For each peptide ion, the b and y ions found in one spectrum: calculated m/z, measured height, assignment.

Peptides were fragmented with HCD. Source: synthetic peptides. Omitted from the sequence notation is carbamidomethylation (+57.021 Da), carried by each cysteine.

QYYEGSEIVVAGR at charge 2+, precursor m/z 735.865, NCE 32
175.119,8 y1
232.140,11 y2
292.129,24 b2
303.178,28 y3
402.246,30 y4
455.193,14 b3
501.314,34 y5
584.235,1 b4
614.398,29 y6
743.441,21 y7
830.473,23 y8
887.495,100 y9
1016.537,59 y10
1179.600,78 y11
1342.664,6 y12

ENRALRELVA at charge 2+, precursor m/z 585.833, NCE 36
189.123,16 y2
370.712,20 b6(2+)
400.194,11 b3
435.233,25 b7(2+)
464.290,7 y8(2+)
491.775,21 b8(2+)
521.312,100 y9(2+)
541.309,21 b9(2+)
584.315,5 b5
587.351,8 y5
700.435,14 y6
771.472,34 y7

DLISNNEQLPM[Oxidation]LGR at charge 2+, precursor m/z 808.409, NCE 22
175.119,2 y1
229.118,18 b2
232.140,14 y2
342.202,14 b3
345.224,5 y3
429.234,5 b4
492.260,2 y4
543.277,1 b5
589.313,100 y5
594.296,2 y10(2+)
637.812,18 y11(2+)
657.320,4 b6
694.354,17 y12(2+)
702.397,19 y6
786.363,6 b7
830.455,12 y7
914.421,7 b8
959.498,7 y8
1027.505,21 b9
1073.541,7 y9
1187.584,7 y10
1274.616,21 y11
1384.678,3 b12

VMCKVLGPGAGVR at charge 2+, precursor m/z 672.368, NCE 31
175.119,8 y1
231.116,10 b2
331.209,3 y3
391.147,24 b3
402.246,2 y4
459.267,1 y5
477.298,10 y10(2+)
519.242,17 b4
556.320,29 y6
557.313,42 y11(2+)
613.342,92 y7
618.310,34 b5
622.834,14 y12(2+)
726.426,100 y8
731.394,17 b6
788.416,5 b7
825.494,66 y9
953.589,23 y10
1113.620,17 y11

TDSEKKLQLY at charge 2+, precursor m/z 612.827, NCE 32
182.081,50 y1
217.082,100 b2
295.165,44 y2
304.114,17 b3
345.177,5 b6(2+)
396.753,3 y6(2+)
401.719,3 b7(2+)
423.224,3 y3
433.157,10 b4
465.748,12 b8(2+)
504.790,68 y8(2+)
522.290,24 b9(2+)
536.308,2 y4
561.251,7 b5
562.303,32 y9(2+)
664.403,21 y5
689.346,14 b6
792.498,31 y6
802.430,22 b7
921.540,9 y7
930.489,28 b8
1008.572,24 y8
1043.573,5 b9
1123.599,3 y9

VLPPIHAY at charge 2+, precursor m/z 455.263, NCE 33
182.081,13 y1
213.160,17 b2
253.118,9 y2
300.661,5 y5(2+)
349.187,65 y6(2+)
390.177,33 y3
503.261,4 y4
600.314,42 y5
697.367,100 y6